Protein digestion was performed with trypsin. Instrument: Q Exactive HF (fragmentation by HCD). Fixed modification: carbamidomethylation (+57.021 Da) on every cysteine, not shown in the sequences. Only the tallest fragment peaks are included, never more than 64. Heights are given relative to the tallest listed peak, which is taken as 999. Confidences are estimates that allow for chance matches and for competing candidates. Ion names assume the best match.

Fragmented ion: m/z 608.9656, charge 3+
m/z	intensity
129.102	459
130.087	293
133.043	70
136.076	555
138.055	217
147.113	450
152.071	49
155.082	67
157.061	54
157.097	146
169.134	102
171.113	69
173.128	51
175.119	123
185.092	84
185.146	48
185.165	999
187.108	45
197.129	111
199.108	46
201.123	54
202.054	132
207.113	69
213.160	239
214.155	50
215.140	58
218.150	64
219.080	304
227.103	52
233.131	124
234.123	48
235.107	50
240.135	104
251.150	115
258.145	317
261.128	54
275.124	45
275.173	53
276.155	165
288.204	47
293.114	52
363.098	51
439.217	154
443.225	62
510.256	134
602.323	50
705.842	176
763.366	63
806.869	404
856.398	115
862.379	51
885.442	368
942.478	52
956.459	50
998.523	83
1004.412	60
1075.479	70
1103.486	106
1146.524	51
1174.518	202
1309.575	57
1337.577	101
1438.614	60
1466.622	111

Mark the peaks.
129.102	y(1)-H2O
130.087	y(1)-NH3
133.043	imm C(cam)
136.076	imm Y
147.113	y(1)
171.113	int. VA
185.165	a(2)
187.108	int. VS
207.113	int. AY-CO
213.160	b(2)
235.107	int. AY
258.145	y(2)-H2O
276.155	y(2)
293.114	int. YE
363.098	int. SDC
439.217	y(3)
510.256	y(4)
705.842	y(11)²⁺
763.366	y(12)²⁺
806.869	y(13)²⁺
856.398	y(14)²⁺
1075.479	a(9)
1103.486	b(9)

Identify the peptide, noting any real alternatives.
LVSDCEQDRLVAYEK (very high)

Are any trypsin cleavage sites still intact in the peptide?
1 left uncut: after R9.

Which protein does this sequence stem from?
MPN domain-containing protein (CELE_F25H2.4, Q93568, Caenorhabditis elegans), residues 118 to 132.

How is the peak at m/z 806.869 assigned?
m/z 806.869 = y(13)²⁺; the last 13 residues (SDCEQDRLVAYEK), charge 2+.